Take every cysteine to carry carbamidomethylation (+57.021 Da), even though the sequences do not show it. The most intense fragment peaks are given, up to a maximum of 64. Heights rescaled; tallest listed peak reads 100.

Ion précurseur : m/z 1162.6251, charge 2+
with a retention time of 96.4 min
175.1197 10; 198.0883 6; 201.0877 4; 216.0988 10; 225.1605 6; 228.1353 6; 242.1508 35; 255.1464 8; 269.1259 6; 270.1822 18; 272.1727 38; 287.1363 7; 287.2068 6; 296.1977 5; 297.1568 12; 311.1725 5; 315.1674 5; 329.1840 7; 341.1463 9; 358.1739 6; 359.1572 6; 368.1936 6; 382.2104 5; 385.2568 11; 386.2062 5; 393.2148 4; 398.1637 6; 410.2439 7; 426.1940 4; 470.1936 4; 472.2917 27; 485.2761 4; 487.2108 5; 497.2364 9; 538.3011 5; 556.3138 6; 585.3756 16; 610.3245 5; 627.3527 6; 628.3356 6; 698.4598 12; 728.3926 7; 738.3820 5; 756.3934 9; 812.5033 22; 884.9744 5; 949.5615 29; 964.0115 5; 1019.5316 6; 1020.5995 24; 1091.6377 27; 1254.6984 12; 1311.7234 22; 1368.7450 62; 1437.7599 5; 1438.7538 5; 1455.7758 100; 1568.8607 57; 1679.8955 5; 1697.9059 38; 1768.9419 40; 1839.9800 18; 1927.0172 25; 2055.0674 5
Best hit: GVIQSAAELSGGYAAHNLLSLPR, 0.99
Mods: none
Monoisotopic mass: 2323.2284 Da
Error: +3.1 ppm
Measured neutral mass: 2323.236 Da
Stretches of unproven order: G1-I3
Peak labels: 1455.7758 y14; 1368.7450 y13; 1568.8607 y15; 1768.9419 y17; 272.1727 y2; 1697.9059 y16; 242.1508 int(IQ); 949.5615 y8; 1091.6377 y10; 472.2917 y4; 1927.0172 y19; 1020.5995 y9; 812.5033 y7; 1311.7234 y12; 1839.9800 y18; 270.1822 b3; 585.3756 y5; 1254.6984 y11; 698.4598 y6; 385.2568 y3; 216.0988 int(QS); 175.1197 y1; 756.3934 b8; 255.1464 y2-NH3; 329.1840 int(IQS); 287.1363 int(QSA); 728.3926 y14++; 1019.5316 y20-NH3++; 269.1259 int(QSA-H2O); 627.3527 b7; 228.1353 int(NL); 198.0883 int(QS-H2O); 358.1739 int(QSAA); 359.1572 int(SAAE); 556.3138 b6; 315.1674 int(LSGG); 2055.0674 y20; 610.3245 b7-NH3; 884.9744 y17++; 1679.8955 y16-H2O; 1438.7538 y14-NH3; 738.3820 b8-H2O; 964.0115 y19++; 538.3011 b6-H2O; 1437.7599 y14-H2O; 311.1725 int(IQS-H2O); 201.0877 int(AE); 485.2761 b5

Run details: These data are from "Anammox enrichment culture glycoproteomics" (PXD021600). The study covers Candidatus Kuenenia stuttgartensis and Candidatus Brocadia sapporoensis. The sample: material: enrichment culture biomass. The peptides result from digestion with trypsin. MS instrument: Q Exactive | fragmentation: HCD.